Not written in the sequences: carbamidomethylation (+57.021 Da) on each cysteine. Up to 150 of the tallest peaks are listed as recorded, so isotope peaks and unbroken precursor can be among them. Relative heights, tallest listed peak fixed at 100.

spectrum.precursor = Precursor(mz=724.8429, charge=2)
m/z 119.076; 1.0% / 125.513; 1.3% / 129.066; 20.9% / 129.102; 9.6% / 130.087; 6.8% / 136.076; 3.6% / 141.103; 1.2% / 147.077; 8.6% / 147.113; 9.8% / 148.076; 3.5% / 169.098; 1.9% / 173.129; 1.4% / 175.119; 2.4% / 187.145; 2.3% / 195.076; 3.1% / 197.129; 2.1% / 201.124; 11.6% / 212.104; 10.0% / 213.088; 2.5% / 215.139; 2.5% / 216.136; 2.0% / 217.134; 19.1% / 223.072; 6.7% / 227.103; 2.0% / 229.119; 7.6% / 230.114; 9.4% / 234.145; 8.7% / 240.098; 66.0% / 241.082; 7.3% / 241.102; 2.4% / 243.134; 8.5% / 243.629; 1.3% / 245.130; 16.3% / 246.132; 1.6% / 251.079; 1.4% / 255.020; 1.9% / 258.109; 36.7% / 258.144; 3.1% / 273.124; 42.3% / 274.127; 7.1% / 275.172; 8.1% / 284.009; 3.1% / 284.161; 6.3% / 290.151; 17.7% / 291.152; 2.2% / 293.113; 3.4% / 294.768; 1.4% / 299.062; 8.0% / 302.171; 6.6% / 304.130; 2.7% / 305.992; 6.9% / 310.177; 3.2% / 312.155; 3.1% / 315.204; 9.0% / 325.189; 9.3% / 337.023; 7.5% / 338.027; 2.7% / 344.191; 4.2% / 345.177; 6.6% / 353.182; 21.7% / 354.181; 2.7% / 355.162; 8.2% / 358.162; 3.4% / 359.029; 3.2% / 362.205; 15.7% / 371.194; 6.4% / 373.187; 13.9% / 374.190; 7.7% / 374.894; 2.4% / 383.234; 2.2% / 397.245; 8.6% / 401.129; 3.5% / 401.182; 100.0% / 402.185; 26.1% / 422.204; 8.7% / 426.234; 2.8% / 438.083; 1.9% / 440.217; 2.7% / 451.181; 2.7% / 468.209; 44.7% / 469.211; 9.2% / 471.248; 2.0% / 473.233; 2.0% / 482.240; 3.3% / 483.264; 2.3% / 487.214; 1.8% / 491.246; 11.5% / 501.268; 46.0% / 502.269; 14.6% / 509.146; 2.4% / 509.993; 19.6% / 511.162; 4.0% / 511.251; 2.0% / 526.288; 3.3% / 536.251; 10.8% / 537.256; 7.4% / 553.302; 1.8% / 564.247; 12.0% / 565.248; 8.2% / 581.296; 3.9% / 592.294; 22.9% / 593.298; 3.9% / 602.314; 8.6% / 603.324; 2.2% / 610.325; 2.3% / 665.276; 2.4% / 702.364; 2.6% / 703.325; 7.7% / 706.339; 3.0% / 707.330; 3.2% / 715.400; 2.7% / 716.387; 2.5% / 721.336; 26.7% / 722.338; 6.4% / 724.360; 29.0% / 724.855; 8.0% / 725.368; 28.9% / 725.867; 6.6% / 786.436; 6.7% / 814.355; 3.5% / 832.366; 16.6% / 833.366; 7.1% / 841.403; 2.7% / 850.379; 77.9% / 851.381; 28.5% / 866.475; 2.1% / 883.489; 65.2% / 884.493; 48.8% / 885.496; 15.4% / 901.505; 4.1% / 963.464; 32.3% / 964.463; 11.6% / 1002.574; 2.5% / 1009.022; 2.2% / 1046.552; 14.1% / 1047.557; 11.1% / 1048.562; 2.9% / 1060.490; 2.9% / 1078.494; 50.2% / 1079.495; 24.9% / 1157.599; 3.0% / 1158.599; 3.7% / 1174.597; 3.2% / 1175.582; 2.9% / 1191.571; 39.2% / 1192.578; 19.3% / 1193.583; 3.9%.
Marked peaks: 147.113 -> y_1 +K, 234.145 -> y_2 +S, 362.205 -> y_3 +Q, 491.246 -> y_4 +E, 592.294 -> y_5 +T, 721.336 -> y_6 +E, 850.379 -> y_7 +E, 963.464 -> y_8 +I, 482.240 -> y_8 2+, 1078.494 -> y_9 +D, 1191.571 -> y_10 +L, 258.109 -> b_2 +EQ, 371.194 -> b_3 +L, 129.102 -> y_1-H2O, 130.087 -> y_1-NH3, 216.136 -> y_2-H2O, 344.191 -> y_3-H2O, 345.177 -> y_3-NH3, 473.233 -> y_4-H2O, 703.325 -> y_6-H2O, 832.366 -> y_7-H2O, 1060.490 -> y_9-H2O, 240.098 -> b_2-H2O, 241.082 -> b_2-NH3, 353.182 -> b_3-H2O, 468.209 -> b_4-H2O, 581.296 -> b_5-H2O, 230.114 -> a_2, 201.124 -> LD-CO internal, 215.139 -> IE-CO internal, 229.119 -> LD internal, 243.134 -> IE internal, 358.162 -> DIE internal, 471.248 -> LDIE internal, 241.102 -> b_2-H2O M+1, 469.211 -> b_4-H2O M+1, 593.298 -> y_5 M+1, 722.338 -> y_6 M+1, 833.366 -> y_7-H2O M+1, 851.381 -> y_7 M+1, 964.463 -> y_8 M+1, 1079.495 -> y_9 M+1, 1192.578 -> y_10 M+1, 1193.583 -> y_10 M+2
Ranked matches: {"EQLDIEETEQSK": "confident"}
Theoretical neutral mass: 1447.6678 Da
Share of listed intensity explained: 44%
Backbone bonds with an ion: 10 of 11
Protein match: Small ribosomal subunit protein mS27 (MRPS27, Q92552)
Location: 315-326
Protein's organism: Homo sapiens
Neutral mass: 1447.671 Da
Residues whose order the peaks leave open: E1-Q2

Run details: Species: Homo sapiens. The data were collected using HCD fragmentation.